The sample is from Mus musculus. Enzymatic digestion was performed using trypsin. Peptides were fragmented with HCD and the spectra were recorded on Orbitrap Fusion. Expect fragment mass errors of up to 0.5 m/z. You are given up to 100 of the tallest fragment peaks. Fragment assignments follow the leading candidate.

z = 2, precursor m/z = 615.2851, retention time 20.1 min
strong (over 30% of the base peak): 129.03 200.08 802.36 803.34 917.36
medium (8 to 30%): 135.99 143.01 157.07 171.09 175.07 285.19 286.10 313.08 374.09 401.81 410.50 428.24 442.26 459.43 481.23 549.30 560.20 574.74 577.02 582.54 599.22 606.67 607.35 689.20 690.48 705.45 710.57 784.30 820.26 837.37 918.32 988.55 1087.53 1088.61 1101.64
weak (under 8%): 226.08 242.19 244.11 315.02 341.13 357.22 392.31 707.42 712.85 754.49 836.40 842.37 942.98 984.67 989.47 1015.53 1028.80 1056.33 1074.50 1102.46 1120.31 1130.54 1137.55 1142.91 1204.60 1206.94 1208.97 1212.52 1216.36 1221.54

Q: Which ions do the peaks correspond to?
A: 802.36 = y8, 401.81 = y8++, 917.36 = y9 +D, 459.43 = y9++, 1087.53 = y11 +GL, 143.01 = b2 +AA, 200.08 = b3 +G, 313.08 = b4 +L, 428.24 = b5 +D, 129.03 = y1-H2O, 784.30 = y8-H2O, 285.19 = a4, 803.34 = y8 13C, 918.32 = y9 13C, 1088.61 = y11 13C

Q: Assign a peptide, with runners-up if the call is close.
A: {"AAGLDPGEGEEGK": 0.99}

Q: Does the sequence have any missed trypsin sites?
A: Missed cleavages: none.